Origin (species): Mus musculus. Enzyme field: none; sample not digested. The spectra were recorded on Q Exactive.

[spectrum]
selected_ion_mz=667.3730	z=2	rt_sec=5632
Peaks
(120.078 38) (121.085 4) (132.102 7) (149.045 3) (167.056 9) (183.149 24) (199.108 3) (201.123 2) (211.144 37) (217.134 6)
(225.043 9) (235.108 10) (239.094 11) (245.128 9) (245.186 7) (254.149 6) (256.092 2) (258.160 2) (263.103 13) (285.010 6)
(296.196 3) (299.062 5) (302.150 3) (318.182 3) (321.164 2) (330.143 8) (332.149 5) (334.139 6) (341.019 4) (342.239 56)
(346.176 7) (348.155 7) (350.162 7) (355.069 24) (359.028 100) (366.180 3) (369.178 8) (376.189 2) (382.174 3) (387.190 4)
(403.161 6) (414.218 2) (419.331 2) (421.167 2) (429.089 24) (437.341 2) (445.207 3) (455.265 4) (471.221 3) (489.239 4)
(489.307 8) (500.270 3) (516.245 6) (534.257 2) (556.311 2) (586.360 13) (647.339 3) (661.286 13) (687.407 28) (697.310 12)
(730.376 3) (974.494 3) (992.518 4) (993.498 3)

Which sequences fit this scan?
FDASLLTPFPLL, probability 99%

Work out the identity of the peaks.
ion	m/z
y1	132.102
a2	235.108
y2	245.186
b2	263.103
b3	334.139
y3	342.239
internal-TPF	346.176
internal-DASL	387.190
b4-H2O	403.161
b4	421.167
internal-PFPL	455.265
y4	489.307
b5-H2O	516.245
b5	534.257
y5	586.360
b6	647.339
y6	687.407
b7-H2O	730.376
b9-H2O	974.494

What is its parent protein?
Glutathione S-transferase A1 (Gsta1, P13745), residues 170 to 181; number of other genes with the same peptide: 2.

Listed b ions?
b2, b3, b4, b5 and b6.

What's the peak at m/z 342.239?
The ion y3 accounts for m/z 342.239: the last 3 residues (PLL), charge 1+.